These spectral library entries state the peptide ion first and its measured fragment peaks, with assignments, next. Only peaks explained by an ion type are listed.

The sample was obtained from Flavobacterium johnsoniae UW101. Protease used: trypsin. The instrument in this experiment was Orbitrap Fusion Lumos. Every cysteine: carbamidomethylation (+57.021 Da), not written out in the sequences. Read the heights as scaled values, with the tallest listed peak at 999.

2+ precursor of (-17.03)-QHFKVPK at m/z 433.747
101.107 27 K immonium
110.071 78 H immonium
120.080 22 F immonium
129.102 374 y1-H2O
130.086 88 y1-NH3
147.112 226 y1
169.133 15 int. VP-CO
197.128 17 int. VP
221.103 472 a2
226.154 312 y2-H2O
227.139 46 y2-NH3
244.165 897 y2
249.098 999 b2
276.170 188 int. FK
303.163 44 b5-H2O^2
325.223 27 y3-H2O
343.233 113 y3
368.171 59 a3
375.238 117 int. FKV
378.231 27 y6^2
396.166 360 b3
424.742 32 precursor-H2O^2
471.328 68 y4
472.292 11 int. FKVP
506.250 28 b4-H2O
512.295 11 int. HFKV
524.260 235 b4
595.334 58 a5
605.318 302 b5-H2O
618.396 137 y5
623.328 349 b5
692.384 15 a6
720.380 23 b6
Match probability: 0.99